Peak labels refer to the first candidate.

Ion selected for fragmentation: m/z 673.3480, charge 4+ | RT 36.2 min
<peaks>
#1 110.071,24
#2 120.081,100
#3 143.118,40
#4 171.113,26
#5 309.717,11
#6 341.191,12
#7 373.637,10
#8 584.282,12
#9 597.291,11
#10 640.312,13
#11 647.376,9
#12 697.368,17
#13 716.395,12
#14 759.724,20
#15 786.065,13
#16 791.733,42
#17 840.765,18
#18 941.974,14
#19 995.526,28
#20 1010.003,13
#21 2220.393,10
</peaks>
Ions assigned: 110.071 is immonium H; 120.081 is immonium F; 143.118 is a2+; 171.113 is b2+; 341.191 is y3+; 584.282 is y5+; 697.368 is y6+; 716.395 is y13++; 791.733 is y22+++; 840.765 is y23+++; 995.526 is y9+; 1010.003 is y18++
Possible identities: {"GLFPASVHFSTDLHSVGQIIQDGHK": 0.90}
Mods: none; Molecular formula: C121H184N34O36; Calculated monoisotopic mass: 2689.3612 Da; Matched intensity: 76%; Source protein: Glucose-6-phosphate isomerase (pgi, A0A4V1GLI7); Position in protein: 293-317

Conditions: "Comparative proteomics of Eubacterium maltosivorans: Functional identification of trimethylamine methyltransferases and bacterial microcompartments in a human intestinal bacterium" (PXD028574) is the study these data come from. The sample under study is from Eubacterium maltosivorans. The sample: material: cells; medium: basal medium with 2.5 g/L peptone and 2.5 g/L yeast extract; time: late exponential phase. enzyme=trypsin. For these measurements the instrument was Orbitrap Exploris 480 and fragmentation was done by HCD.